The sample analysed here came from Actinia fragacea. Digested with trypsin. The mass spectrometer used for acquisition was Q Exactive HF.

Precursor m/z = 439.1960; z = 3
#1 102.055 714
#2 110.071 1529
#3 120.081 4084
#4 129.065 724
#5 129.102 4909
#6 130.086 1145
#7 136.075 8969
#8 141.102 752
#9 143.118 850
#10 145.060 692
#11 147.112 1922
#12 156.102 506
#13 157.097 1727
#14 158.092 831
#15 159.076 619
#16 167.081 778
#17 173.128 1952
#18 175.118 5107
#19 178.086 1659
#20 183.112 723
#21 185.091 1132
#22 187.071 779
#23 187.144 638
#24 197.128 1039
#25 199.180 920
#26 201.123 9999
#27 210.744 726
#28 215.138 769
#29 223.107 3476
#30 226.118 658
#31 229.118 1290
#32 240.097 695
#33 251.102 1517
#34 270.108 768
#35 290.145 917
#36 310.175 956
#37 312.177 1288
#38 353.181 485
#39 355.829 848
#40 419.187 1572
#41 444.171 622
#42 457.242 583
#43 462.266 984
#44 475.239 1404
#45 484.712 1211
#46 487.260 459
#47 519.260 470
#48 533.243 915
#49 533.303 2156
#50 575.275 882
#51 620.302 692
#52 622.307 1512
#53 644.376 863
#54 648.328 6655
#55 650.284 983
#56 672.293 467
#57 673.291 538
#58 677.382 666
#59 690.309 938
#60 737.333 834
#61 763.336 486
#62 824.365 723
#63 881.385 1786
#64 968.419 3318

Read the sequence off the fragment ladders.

At charge 3+, a precursor m/z of 439.1960 gives a neutral mass of 1314.566 Da.

Reading the y ions from the C-terminus, with water plus a proton (19.018) as the start:
y1 175.118: +156.100 = R
y2 312.177: +137.059 = H
y3 475.239: +163.062 = Y
y4 622.307: +147.068 = F
y5 737.333: +115.026 = D
y6 824.365: +87.032 = S
y7 881.385: +57.020 = G
y8 968.419: +87.034 = S
MH+ exceeds the last y ion by 347.15, corresponding to an unread stretch

Together the steps give <gap 347.15>SGSDFYHR, with each open stretch written as its mass.

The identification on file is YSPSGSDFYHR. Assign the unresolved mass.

Gap 347.15 -> YSP (347.148)
Peptide mass: 1314.563 Da (calculated).

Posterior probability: 99%
Assigned peaks: y(1) at 175.118, y(2) at 312.177, y(3) at 475.239, y(4) at 622.307, y(5) at 737.333, y(6) at 824.365, y(7) at 881.385, y(8) at 968.419, y(8) 2+ at 484.712, y(9) 2+ at 533.243, y(9) 3+ at 355.829, b(2) at 251.102, y(1)-NH3 at 158.092, a(2) at 223.107, internal PSGSD at 444.171, imm H at 110.071, imm F at 120.081, imm Y at 136.075